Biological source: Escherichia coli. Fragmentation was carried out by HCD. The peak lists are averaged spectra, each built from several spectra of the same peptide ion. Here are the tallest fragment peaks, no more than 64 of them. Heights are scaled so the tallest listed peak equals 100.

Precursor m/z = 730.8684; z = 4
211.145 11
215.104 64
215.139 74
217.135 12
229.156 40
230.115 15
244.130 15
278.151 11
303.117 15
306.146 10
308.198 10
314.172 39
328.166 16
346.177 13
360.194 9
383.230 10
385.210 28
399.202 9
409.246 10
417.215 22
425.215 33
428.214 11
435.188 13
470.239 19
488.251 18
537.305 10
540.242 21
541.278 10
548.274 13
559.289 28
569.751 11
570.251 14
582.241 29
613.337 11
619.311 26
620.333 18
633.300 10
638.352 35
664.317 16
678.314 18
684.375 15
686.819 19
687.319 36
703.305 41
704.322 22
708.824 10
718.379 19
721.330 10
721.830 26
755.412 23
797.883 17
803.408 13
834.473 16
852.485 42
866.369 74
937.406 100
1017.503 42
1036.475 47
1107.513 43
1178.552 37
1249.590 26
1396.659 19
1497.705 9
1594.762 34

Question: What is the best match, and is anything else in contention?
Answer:
1. DVVAYAVQNGIPVPTFAAAVAYYDSYR (confidence 99%)

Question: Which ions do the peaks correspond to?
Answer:
211.145: internal IP
215.104: b2
306.146: internal AYA
314.172: b3
328.166: internal PTF-H2O
346.177: internal PTF
385.210: b4
399.202: internal VQNG
417.215: internal PTFA
425.215: y3
488.251: internal PTFAA
540.242: y4
548.274: b5
559.289: internal PTFAAA
613.337: internal PVPTFA
619.311: b6
703.305: y5
718.379: b7
797.883: y14++
866.369: y6
937.406: y7
1017.503: b10
1036.475: y8
1107.513: y9
1178.552: y10
1249.590: y11
1396.659: y12
1497.705: y13
1594.762: y14

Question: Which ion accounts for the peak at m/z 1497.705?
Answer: Peak m/z 1497.705 -> y13: the last 13 residues (TFAAAVAYYDSYR), charge 1+.

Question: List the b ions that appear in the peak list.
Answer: b2, b3, b4, b5, b6, b7 and b10.

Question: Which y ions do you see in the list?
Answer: y3, y4, y5, y6, y7, y8, y9, y10, y11, y12, y13 and y14.